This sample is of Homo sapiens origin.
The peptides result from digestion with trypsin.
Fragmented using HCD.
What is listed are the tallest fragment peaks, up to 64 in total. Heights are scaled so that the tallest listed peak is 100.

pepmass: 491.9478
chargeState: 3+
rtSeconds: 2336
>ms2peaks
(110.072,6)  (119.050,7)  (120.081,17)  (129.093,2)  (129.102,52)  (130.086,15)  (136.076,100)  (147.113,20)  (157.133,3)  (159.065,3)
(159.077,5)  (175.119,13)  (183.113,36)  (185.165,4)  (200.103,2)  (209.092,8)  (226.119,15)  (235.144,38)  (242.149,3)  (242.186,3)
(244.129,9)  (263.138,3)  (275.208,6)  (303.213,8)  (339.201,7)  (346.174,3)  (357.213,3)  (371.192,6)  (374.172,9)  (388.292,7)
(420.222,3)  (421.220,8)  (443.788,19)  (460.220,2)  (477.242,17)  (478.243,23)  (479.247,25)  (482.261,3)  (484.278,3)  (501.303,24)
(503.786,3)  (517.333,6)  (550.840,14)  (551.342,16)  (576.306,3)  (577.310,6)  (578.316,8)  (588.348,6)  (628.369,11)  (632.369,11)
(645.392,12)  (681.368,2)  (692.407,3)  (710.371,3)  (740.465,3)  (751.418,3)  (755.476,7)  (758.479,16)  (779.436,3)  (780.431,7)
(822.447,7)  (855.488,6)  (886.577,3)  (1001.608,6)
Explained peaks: 147.113 -> y1 +K, 275.208 -> y2 +K, 388.292 -> y3 +L, 517.333 -> y4 +E, 645.392 -> y5 +Q, 758.479 -> y6 +L, 886.577 -> y7 +K, 443.788 -> y7^2+, 1001.608 -> y8 +D, 501.303 -> y8^2+, 550.840 -> y9^2+ +V, 632.369 -> y10^2+ +Y, 374.172 -> b3 +(-17.03)-QVY, 129.102 -> y1-H2O, 130.086 -> y1-NH3, 628.369 -> y5-NH3, 740.465 -> y6-H2O, 183.113 -> a2, 346.174 -> a3, 235.144 -> int. VY-CO, 242.149 -> int. LQ, 242.186 -> int. KL, 244.129 -> int. DK, 263.138 -> int. VY, 357.213 -> int. DKL, 371.192 -> int. LQE, 484.278 -> int. LQEL, 136.076 -> imm Y, 551.342 -> y9^2+ 13C
Best match: (-17.03)-QVYVDKLQELKK
Confidence: high, 99%
Modified residues: cyclisation to pyroglutamate on the N-terminus
Error: -1.6 ppm
Share of listed intensity explained: 65%
Backbone bonds with an ion: 10 of 11
Protein match: Heat shock 70 kDa protein 4L (HSPA4L, O95757)
Location: 672-683
Protein's organism: Homo sapiens